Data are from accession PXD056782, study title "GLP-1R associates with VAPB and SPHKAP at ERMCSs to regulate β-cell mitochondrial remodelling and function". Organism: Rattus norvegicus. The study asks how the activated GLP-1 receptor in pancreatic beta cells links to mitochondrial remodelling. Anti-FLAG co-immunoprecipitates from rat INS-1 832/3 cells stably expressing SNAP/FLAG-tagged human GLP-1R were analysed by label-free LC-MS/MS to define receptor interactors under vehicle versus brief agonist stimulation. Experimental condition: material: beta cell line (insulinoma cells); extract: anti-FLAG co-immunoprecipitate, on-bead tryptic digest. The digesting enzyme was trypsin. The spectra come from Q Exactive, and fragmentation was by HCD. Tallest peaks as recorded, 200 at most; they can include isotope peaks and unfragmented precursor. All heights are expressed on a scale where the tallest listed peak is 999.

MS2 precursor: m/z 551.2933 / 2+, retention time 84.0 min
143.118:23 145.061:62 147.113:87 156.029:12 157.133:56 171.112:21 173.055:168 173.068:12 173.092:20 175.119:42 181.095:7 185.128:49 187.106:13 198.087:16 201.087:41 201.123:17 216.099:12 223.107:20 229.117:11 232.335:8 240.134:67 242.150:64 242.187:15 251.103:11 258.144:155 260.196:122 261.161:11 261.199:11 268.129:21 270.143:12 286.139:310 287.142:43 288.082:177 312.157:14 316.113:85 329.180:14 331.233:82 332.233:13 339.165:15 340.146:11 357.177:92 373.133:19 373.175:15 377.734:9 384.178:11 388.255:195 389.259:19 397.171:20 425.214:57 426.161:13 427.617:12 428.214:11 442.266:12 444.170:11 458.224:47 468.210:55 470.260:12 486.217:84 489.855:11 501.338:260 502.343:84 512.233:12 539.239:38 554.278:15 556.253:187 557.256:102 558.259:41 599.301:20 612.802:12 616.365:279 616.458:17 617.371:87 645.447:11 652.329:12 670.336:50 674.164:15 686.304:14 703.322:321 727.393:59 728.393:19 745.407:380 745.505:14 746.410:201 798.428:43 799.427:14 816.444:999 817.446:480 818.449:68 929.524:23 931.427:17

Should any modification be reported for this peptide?
No.

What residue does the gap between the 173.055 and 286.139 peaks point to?
Gap 113.084: leucine or isoleucine (L/I), residue mass 113.084.

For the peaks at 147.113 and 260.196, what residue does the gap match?
A residue mass of 113.084, that of leucine or isoleucine (L/I), matches the observed gap of 113.083.

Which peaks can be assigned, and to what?
143.118 (internal GL-CO), 145.061 (a2), 147.113 (y1), 157.133 (internal LA-CO), 171.112 (internal GL), 173.055 (b2), 173.092 (internal AE-CO), 185.128 (internal LA), 201.087 (internal AE), 201.123 (internal DL-CO), 229.117 (internal DL), 242.150 (internal GLA), 242.187 (y2-H2O), 258.144 (a3), 260.196 (y2), 261.199 (y2 13C), 268.129 (b3-H2O), 286.139 (b3), 287.142 (b3 13C), 316.113 (internal AED), 329.180 (a4), 331.233 (y3), 332.233 (y3 13C), 339.165 (b4-H2O), 357.177 (b4), 388.255 (y4), 389.259 (y4 13C), 458.224 (a5), 468.210 (b5-H2O), 486.217 (b5), 501.338 (y5), 502.343 (y5 13C), 616.365 (y6), 617.371 (y6 13C), 727.393 (y7-H2O), 728.393 (y7-H2O 13C), 745.407 (y7), 746.410 (y7 13C), 798.428 (y8-H2O), 799.427 (y8-H2O 13C), 816.444 (y8), 817.446 (y8 13C), 818.449 (y8 13C2), 929.524 (y9)

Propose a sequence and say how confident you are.
DGLAEDLGALK (0.99)
Another precursor seems to contribute: DGDLFMSYR [z=2] - 175.119 (y1), 288.082 (b3), 425.214 (y3), 556.253 (y4), 703.322 (y5), 931.427 (y7)